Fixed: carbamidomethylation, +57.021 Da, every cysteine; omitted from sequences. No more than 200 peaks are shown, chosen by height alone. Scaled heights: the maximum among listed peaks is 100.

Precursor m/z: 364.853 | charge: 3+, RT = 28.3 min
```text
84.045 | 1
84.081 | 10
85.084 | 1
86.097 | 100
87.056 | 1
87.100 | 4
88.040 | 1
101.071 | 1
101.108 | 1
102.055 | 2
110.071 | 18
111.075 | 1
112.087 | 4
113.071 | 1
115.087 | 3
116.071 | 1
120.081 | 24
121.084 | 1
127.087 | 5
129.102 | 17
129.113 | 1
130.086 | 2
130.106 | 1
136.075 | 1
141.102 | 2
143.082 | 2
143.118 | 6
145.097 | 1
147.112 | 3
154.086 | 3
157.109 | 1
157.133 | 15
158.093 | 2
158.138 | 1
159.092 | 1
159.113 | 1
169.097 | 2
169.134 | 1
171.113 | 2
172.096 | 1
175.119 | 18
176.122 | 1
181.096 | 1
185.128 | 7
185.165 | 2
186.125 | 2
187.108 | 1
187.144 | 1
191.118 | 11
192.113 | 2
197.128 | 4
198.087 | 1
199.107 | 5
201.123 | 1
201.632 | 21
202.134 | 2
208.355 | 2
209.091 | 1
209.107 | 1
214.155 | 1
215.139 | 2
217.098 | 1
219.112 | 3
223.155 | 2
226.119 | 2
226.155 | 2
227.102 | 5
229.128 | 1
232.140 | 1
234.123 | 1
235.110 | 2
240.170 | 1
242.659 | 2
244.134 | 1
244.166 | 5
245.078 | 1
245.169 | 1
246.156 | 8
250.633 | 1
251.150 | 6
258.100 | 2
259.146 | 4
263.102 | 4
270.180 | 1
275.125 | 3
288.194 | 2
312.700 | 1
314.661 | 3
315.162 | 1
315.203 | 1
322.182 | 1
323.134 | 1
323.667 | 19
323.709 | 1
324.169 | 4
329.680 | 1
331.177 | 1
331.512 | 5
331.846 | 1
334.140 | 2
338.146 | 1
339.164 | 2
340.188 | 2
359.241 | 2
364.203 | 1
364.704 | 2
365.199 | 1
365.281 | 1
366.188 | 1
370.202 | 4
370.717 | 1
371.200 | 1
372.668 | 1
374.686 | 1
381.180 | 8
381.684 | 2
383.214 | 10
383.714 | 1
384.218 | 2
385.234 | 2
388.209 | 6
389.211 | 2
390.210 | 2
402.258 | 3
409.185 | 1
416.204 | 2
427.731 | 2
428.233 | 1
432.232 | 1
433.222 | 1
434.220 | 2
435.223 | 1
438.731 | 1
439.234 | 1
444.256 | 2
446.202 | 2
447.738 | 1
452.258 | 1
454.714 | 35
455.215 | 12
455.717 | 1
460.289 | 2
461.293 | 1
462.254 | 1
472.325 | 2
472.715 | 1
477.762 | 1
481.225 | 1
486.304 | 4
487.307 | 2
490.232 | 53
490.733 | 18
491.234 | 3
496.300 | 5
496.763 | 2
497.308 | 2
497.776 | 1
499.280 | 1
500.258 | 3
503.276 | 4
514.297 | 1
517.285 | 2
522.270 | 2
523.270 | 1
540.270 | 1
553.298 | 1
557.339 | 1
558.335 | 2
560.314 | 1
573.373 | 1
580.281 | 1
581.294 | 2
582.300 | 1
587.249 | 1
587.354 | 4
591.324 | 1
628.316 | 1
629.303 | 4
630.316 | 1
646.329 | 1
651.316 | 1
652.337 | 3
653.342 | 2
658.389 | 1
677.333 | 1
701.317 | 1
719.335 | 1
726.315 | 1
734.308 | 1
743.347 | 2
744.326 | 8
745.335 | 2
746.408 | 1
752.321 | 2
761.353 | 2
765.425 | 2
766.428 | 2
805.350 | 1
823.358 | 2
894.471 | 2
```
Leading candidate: IAFDEDARR [very likely]
Modified residues: none | Molecular formula: C46H73N15O16 | Calculated mass: 1091.5360 Da | Share of listed intensity explained: 59% | Bonds covered: 7 of 8 | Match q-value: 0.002 | From protein: Chaperonin GroEL (groEL, A0A9R0UDX7) | Neutral mass: 1091.537 Da | Specificity: one end was not made by the enzyme | Order not shown by the fragments: A7-R8
Identified fragments: 86.10: imm L/I, 490.23: y(8)(2+), 454.71: y(7)(2+), 120.08: imm F, 201.63: y(3)(2+), 323.67: y(5)(2+), 175.12: y(1), 490.73: y(8)(2+) M+1, 157.13: a(2), 455.22: y(7)(2+) M+1, 191.12: int AF-28, 381.18: y(6)(2+), 744.33: b(7)-18, 185.13: b(2), 259.15: y(4)(2+), 112.09: imm R-17, 629.30: y(5)-17, 324.17: y(5)(2+) M+1, 87.10: imm L/I M+1, 263.10: int FD, 314.66: y(5)-18(2+), 219.11: int AF, 402.26: y(3), 500.26: y(4)-17, 491.23: y(8)(2+) M+2, 102.06: imm E, 202.13: y(3)(2+) M+1, 761.35: y(6), 381.68: y(6)(2+) M+1, 446.20: y(7)-17(2+), 158.09: y(1)-17, 385.23: y(3)-17, 334.14: int AFD, 745.34: b(7)-18 M+1, 743.35: y(6)-18, 517.29: y(4), 84.05: imm E-18, 455.72: y(7)(2+) M+2, 245.08: int DE, 176.12: y(1) M+1, 121.08: imm F M+1, 628.32: y(5)-18, 88.04: imm D, 157.11: y(1)-18, 372.67: y(6)-17(2+), 129.11: imm R, 646.33: y(5), 315.16: y(5)-18(2+) M+1, 481.23: y(8)-18(2+), 250.63: y(4)-17(2+), 158.14: a(2) M+1

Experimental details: The analysed material came from Amycolatopsis mediterranei S699. Experimental condition: material: cells. Cleaved with trypsin. MS used: Q Exactive.